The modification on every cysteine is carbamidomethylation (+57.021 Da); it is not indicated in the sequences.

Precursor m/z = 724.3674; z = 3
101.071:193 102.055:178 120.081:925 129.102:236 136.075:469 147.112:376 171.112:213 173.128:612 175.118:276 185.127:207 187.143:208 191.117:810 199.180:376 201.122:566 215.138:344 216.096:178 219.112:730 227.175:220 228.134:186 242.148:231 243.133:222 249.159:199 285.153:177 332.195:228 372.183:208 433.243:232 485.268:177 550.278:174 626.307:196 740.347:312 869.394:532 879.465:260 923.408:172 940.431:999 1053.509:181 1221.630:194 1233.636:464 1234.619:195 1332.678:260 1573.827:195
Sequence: AFLTLEELNSLAENTNTYK
Estimated probability: 99%
Alternative assignments: n/a
Modifications: none; Elemental formula: C96H151N23O34; Calculated mass: 2170.0794 Da; Precursor mass error: +0.5 ppm; Cleavages seen: 9 of 18; Order not shown by the fragments: A1-F2, L5-S10, T15-Y18
Interpreted peaks: {"940.431": "y8", "120.081": "imm(F)", "191.117": "a2", "219.112": "b2", "173.128": "SL-CO internal", "201.122": "SL internal", "869.394": "y7", "136.075": "imm(Y)", "147.112": "y1", "215.138": "LT internal", "740.347": "y6", "129.102": "y1-H2O", "433.243": "b4", "332.195": "b3", "243.133": "LE internal", "187.143": "LT-CO internal", "185.127": "LA internal", "626.307": "y5", "228.134": "LN internal", "1053.509": "y9", "102.055": "imm(E)", "216.096": "NT internal", "923.408": "y8-NH3"}

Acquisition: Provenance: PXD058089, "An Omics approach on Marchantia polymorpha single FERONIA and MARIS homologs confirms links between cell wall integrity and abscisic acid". Sample source (organism): Marchantia polymorpha. Recorded for this sample: run type: fraction series; material: thallus with rhizoids; pooled conditions: Tak-1, Tak-2, Mpfer-1, Mpmri-1; extract: strong cation exchange fractionation; fraction: SCX fraction 7. Protease: trypsin. Spectra were recorded on Q Exactive Plus using HCD fragmentation.